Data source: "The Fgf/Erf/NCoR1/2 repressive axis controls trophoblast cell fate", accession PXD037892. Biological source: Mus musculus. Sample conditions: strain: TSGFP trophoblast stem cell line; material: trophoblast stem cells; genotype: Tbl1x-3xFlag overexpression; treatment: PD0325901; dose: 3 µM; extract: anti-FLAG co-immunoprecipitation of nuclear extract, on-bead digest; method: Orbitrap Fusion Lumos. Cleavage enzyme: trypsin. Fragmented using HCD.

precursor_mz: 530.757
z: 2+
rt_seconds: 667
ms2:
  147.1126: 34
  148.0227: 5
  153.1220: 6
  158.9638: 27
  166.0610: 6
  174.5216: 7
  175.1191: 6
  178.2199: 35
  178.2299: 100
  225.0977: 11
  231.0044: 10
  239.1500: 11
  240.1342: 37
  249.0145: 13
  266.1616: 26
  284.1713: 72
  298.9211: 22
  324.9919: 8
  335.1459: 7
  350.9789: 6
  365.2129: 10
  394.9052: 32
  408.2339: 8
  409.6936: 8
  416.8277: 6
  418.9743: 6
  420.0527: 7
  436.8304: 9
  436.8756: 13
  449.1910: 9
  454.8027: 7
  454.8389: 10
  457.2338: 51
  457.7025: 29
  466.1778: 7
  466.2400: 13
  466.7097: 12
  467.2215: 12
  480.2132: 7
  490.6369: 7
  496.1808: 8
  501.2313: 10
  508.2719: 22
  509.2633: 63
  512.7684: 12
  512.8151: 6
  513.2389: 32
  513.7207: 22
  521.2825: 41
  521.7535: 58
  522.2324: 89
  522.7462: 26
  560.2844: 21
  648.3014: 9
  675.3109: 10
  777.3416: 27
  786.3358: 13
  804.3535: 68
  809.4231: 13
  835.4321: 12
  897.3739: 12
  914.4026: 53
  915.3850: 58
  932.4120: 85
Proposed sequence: KQEDFEHK (0.99)
Monoisotopic mass: 1059.4985 Da
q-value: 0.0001
Source protein: Protein KRI1 homolog (Kri1, Q8VDQ9)
Neutral mass: 1059.499 Da
Residues the ladder does not order: none
Fragment ions:
932.4120  y7+
284.1713  y2+
804.3535  y6+
521.7535  parent-H2O++
915.3850  y7-NH3+
914.4026  b7+
240.1342  b2-NH3+
147.1126  y1+
457.7025  b7++
777.3416  b6+
266.1616  y2-H2O+
560.2844  y4+
786.3358  y6-H2O+
466.7097  y7++
897.3739  b7-NH3+
239.1500  b2-H2O+
675.3109  y5+
501.2313  b4+
449.1910  b7-NH3++
648.3014  b5+